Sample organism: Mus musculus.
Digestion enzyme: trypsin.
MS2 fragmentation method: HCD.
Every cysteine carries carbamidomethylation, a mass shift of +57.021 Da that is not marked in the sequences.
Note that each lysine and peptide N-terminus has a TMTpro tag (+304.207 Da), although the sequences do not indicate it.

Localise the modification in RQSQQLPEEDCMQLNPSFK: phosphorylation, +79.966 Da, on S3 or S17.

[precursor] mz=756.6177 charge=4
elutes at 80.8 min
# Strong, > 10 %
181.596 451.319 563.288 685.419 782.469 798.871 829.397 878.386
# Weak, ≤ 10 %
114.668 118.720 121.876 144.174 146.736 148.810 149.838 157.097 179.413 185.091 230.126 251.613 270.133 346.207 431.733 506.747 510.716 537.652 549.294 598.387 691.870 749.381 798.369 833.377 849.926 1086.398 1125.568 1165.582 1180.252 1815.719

RQS(ph)QQLPEEDCMQLNPSFK, modified at S3. Take b6 2+ at 563.288, y4 at 782.469 and b11 2+ at 878.386: this evidence fits S3 and not S17.

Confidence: very high, 99%
Fragment assignments:
451.319 → y1
506.747 → b5 2+
563.288 → b6 2+
598.387 → y2
685.419 → y3
691.870 → b9-H3PO4 2+
749.381 → b10-H3PO4 2+
782.469 → y4
798.369 → b10 2+
798.871 → b10 2+ 13C
829.397 → b11-H3PO4 2+
878.386 → b11 2+
1125.568 → b6